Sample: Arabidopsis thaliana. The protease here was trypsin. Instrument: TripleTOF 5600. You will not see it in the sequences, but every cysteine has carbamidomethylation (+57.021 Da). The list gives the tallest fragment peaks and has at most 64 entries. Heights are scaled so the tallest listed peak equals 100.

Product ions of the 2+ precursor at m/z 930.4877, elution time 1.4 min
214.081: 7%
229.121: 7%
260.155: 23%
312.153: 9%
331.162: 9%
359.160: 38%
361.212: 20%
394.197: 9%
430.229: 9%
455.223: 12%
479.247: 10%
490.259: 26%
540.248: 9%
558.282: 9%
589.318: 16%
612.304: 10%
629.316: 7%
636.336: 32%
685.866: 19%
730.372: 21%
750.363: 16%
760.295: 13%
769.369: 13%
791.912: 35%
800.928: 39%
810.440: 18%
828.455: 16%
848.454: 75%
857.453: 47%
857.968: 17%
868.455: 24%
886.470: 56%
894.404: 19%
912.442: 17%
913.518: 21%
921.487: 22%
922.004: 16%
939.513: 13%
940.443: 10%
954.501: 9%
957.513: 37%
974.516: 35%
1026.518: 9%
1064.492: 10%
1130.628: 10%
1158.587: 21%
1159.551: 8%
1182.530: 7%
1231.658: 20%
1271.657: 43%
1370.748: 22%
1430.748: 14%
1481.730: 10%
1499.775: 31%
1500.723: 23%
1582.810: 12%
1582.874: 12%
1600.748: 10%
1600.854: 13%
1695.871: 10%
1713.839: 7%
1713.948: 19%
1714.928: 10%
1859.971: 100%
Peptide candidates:
* QTTVQATGVASNLVETIQ - 99%
Modified residues: none; Backbone bonds with an ion: 11 of 17; Specificity: one end was not made by the enzyme
Peaks accounted for: 361.21 y3, 490.26 y4, 589.32 y5, 974.52 y9, 1231.66 y12, 1430.75 y14, 331.16 b3, 430.23 b4, 558.28 b5, 629.32 b6, 730.37 b7, 886.47 b9, 957.51 b10, 1158.59 b12, 1271.66 b13, 1370.75 b14, 1499.78 b15, 612.30 b6-NH3, 769.37 b8-H2O, 868.46 b9-H2O, 1026.52 b11-H2O, 1481.73 b15-H2O, 1582.81 b16-H2O, 1695.87 b17-H2O, 921.49 prec-H2O++, 1859.97 prec